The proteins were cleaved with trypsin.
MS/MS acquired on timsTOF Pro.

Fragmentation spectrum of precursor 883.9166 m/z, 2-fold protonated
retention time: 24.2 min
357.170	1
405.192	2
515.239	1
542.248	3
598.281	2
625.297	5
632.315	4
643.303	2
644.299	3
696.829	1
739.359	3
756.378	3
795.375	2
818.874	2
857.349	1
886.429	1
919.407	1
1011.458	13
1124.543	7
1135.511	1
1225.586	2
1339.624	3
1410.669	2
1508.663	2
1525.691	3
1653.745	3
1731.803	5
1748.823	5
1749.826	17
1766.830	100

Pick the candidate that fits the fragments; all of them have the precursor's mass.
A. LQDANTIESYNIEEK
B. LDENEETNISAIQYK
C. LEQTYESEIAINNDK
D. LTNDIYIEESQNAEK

A: LQDANTIESYNIEEK.

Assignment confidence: 99%
Peaks accounted for: y3 = 405.192; y5 = 632.315; y6 = 795.375; y8 = 1011.458; y9 = 1124.543; y10 = 1225.586; y11 = 1339.624; y12 = 1410.669; y13 = 1525.691; y14 = 1653.745; b3 = 357.170; b5 = 542.248; b6 = 643.303; b7 = 756.378; b10 = 1135.511; y12-18(2+) = 696.829; y13-17 = 1508.663; y14-17(2+) = 818.874; b6-18 = 625.297; b7-17 = 739.359; prec = 1766.830